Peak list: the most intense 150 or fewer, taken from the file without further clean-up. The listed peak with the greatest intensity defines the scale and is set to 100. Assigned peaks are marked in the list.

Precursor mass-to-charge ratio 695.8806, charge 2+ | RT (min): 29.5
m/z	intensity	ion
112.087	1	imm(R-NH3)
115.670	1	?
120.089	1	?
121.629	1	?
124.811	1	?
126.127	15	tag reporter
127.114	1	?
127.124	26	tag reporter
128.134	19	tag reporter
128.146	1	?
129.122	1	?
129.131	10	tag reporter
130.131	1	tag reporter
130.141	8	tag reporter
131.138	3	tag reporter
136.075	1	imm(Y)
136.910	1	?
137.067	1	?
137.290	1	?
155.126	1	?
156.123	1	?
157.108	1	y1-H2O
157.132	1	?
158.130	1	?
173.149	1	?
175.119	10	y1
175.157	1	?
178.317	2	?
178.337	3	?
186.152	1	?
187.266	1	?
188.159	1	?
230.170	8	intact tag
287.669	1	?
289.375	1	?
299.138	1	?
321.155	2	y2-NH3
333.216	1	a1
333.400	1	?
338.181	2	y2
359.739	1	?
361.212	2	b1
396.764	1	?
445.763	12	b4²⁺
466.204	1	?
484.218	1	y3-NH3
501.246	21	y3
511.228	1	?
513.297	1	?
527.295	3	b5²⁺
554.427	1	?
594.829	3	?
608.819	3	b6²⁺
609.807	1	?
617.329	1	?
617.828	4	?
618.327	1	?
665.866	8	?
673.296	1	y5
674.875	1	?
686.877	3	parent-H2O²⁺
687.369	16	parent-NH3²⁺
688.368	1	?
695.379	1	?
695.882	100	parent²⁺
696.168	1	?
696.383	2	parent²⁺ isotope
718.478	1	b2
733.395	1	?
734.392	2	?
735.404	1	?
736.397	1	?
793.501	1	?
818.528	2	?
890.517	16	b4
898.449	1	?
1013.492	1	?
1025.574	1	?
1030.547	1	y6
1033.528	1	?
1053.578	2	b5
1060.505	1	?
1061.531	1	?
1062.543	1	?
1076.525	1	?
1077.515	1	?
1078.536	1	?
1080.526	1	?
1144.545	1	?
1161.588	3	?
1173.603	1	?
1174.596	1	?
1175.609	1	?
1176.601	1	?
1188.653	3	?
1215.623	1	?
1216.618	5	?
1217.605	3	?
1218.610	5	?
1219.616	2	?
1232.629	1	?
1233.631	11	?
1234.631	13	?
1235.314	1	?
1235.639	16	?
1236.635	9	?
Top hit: (tmt)-MK(tmt)GDYYR
Conf.: 98%
Modifications: a TMT 6/10/11-plex tag on the N-terminus and a TMT 6/10/11-plex tag on K2
Monoisotopic mass: 1389.7481 Da
Intensity explained: 67%
Bond coverage: 5 of 6

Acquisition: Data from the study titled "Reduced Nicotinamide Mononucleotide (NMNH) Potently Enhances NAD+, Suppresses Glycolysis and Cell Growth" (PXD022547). The sample under study is from Homo sapiens. Sample conditions: material: cultured cells. Proteins were cut into peptides with trypsin. Instrument used: Orbitrap Fusion Lumos. Fragmentation used: HCD.